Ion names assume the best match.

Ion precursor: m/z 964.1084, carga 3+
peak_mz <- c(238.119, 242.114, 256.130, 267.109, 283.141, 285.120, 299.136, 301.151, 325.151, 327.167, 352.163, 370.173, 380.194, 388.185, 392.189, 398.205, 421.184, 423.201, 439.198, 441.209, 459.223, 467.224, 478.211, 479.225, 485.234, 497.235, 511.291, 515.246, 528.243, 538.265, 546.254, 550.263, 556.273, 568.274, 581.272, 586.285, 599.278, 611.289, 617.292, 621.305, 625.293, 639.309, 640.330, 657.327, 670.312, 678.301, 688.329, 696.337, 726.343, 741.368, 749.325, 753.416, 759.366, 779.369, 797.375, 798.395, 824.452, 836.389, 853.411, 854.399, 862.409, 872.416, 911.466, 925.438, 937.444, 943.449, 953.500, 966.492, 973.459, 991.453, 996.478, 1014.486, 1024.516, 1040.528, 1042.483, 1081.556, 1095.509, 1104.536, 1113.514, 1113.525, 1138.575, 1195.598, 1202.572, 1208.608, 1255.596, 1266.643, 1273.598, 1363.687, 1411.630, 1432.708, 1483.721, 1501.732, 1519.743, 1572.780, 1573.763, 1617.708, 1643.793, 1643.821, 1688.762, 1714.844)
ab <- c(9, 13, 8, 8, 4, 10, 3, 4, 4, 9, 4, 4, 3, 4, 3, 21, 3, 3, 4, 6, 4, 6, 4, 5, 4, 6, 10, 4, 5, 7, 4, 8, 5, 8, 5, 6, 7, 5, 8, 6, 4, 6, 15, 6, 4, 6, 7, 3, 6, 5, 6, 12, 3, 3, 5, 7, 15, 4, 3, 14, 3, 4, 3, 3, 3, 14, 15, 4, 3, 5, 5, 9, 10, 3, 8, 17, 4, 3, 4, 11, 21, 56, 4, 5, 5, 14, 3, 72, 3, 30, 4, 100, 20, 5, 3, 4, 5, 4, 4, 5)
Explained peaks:
* 285.120 = y2
* 398.205 = y3
* 511.291 = y4
* 640.330 = y5
* 753.416 = y6
* 824.452 = y7
* 953.500 = y8
* 1081.556 = y10
* 1138.575 = y11
* 1195.598 = y12
* 1266.643 = y13
* 1363.687 = y14
* 1617.708 = y16
* 1688.762 = y17
* 515.246 = b6
* 586.285 = b7
* 657.327 = b8
* 973.459 = b12
* 1202.572 = b15
* 1273.598 = b16
* 267.109 = y2-H2O
* 380.194 = y3-H2O
* 1432.708 = y15-H3PO4
* 1519.743 = y16-H3PO4
* 242.114 = b3-H2O
* 497.235 = b6-H2O
* 568.274 = b7-H2O
* 639.309 = b8-H2O
* 726.343 = b9-H2O
* 797.375 = b10-H2O
* 1042.483 = b13-H2O
* 1113.514 = b14-H2O
* 1255.596 = b16-H2O
* 238.119 = int APS-H2O
* 256.130 = int APS
* 283.141 = int PAGG
* 301.151 = int SAAA
* 327.167 = int APSA
* 485.234 = int PSAAAS
Peptide matches:
#1 STAPSAAASASASAAASS[+79.9663]PAGGGAEALELLEH: 0.90
#2 STAPSAAASASASAAAS[+79.9663]SPAGGGAEALELLEH: 0.05
Chemical formula: C116H189N34O50P
Calculated mass: 2889.3029 Da
Precursor mass error: +0.1 ppm
Matched intensity: 54%
Backbone bonds with an ion: 18 of 31
Source protein: Transcription intermediary factor 1-beta (TRIM28, Q13263)
Location: 33-64
Taxon: Homo sapiens
Measured neutral mass: 2889.303 Da
Termini: one end was not made by the enzyme

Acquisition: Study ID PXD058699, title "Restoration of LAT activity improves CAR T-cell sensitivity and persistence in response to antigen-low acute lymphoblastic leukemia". Origin (species): Homo sapiens. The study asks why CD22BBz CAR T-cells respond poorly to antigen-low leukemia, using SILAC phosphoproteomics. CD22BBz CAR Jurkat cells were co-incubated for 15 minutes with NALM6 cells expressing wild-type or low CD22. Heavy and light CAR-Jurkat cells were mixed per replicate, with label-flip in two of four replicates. Enzymatic digestion was performed using trypsin. Acquisition was done on Q Exactive HF-X. These are deconvoluted peaks, so an ion of higher charge, the precursor included, can appear at its 1+ m/z.